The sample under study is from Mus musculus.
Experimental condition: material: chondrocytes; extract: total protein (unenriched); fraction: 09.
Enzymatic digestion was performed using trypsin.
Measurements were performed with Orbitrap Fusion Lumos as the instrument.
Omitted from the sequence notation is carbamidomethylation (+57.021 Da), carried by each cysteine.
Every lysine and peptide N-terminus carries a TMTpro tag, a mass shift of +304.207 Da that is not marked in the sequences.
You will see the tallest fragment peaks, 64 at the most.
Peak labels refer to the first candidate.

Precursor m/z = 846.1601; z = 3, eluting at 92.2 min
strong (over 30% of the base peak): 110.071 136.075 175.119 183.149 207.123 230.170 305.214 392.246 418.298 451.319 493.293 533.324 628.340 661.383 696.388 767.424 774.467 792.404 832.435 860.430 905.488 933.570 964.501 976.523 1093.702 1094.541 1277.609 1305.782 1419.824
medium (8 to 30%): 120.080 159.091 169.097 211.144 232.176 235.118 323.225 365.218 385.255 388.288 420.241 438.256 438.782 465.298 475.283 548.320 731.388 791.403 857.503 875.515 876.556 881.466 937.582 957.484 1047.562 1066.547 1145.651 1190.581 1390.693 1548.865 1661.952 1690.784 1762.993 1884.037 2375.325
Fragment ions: y1 (175.119), y3 (385.255), y4 (548.320), y6 (1093.702), y8 (1305.782), y9 (1419.824), y10 (1548.865), y11 (1661.952), y12 (1762.993), b1 (392.246), b2 (493.293), b4 (661.383), b5 (774.467), b6 (875.515), b2-H2O (475.283), b6-H2O (857.503), a2 (465.298), Imm-Y (136.075), cleaved tag (305.214)
Candidate: STPAITLENPDIKYPLR
Confidence: near certain, 99%
Chemical formula: C103[13C]14H192N24[15N]4O33 | Backbone bonds with an ion: 12 of 16 | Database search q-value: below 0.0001 | From protein: NADH-cytochrome b5 reductase 3 (Cyb5r3, Q9DCN2) | Residues: 30-46 | Species: Mus musculus
Another precursor seems to contribute: DLYANTVLSGGTTM[Oxidation]YPGIADR, 3+, precursor 845.76. Ions: b2 (533.324), y6 (628.340), b3 (696.388), b4 (767.424), y7 (791.403), b5 (881.466)